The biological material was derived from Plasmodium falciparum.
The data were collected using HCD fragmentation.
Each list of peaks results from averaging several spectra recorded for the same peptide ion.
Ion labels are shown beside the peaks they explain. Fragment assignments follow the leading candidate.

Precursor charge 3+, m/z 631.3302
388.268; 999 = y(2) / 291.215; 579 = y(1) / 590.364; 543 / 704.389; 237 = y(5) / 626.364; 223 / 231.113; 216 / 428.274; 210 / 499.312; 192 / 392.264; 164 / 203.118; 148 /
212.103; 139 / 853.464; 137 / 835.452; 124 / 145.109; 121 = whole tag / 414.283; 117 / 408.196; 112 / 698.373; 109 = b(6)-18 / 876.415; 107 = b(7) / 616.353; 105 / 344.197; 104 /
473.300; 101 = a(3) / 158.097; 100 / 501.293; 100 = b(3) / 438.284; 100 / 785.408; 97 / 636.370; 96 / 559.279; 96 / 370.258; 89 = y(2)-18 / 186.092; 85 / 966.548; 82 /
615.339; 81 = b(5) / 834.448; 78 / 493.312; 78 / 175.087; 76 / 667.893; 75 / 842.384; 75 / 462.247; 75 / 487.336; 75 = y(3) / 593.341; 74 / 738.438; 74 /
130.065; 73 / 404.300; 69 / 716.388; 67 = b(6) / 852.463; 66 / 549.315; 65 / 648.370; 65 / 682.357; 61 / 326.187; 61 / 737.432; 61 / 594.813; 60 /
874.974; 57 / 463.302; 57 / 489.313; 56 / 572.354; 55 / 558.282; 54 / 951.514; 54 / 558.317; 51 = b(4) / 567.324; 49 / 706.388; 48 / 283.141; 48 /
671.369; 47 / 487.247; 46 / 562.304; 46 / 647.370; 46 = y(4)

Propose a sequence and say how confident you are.
  [+144.1021]-WGIGGTC[+57.0215]VNVGC[+57.0215]VPK[+144.1021], probability 99%

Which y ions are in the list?
y1, y2, y3, y4 and y5.